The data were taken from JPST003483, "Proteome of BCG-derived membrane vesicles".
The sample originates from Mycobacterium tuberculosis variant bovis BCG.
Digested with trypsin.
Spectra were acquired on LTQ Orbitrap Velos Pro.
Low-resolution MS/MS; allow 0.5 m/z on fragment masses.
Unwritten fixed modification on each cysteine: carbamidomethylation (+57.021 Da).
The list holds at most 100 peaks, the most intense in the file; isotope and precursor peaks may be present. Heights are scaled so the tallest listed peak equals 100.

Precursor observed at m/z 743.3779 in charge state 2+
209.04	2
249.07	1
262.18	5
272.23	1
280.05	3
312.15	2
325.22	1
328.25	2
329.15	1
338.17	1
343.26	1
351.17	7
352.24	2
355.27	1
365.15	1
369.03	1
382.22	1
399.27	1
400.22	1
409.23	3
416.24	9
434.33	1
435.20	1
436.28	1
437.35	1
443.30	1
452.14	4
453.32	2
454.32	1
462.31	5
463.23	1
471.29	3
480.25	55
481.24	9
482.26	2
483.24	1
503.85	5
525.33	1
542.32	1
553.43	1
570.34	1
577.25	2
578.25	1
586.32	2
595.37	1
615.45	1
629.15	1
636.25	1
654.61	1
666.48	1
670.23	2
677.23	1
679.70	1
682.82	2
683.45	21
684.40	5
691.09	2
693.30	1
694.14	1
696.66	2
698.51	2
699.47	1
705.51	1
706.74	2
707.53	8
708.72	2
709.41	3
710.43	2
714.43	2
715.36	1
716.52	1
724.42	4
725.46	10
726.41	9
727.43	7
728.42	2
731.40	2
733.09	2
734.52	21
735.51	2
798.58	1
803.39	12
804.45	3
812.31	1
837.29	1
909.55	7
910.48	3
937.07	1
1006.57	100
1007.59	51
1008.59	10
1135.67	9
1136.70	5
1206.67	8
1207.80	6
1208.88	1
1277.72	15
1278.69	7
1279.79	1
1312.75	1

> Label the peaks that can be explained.
586.32 y6, 683.45 y7 +P, 909.55 y9 +PE, 1006.57 y10 +P, 503.85 y10++, 1135.67 y11 +E, 1206.67 y12 +A, 1277.72 y13 +A, 280.05 b3 +HAA, 351.17 b4 +A, 480.25 b5 +E, 803.39 b8 +PPE, 471.29 y5-H2O, 262.18 b3-H2O, 462.31 b5-H2O, 452.14 a5, 734.52 precursor-H2O++, 352.24 b4 M+1, 463.23 b5-H2O M+1, 481.24 b5 M+1, 684.40 y7 M+1, 804.45 b8 M+1, 910.48 y9 M+1, 1007.59 y10 M+1, 1136.70 y11 M+1, 1207.80 y12 M+1, 1278.69 y13 M+1

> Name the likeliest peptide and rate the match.
  HAAAEPPEPPSAGVR [0.99]

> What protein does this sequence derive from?
Transmembrane alanine and glycine rich protein (ERS007720_01611, A0A655IQZ8), residues 625 to 639 (other genes whose proteins hold it: 3).

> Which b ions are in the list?
b3, b4, b5 and b8.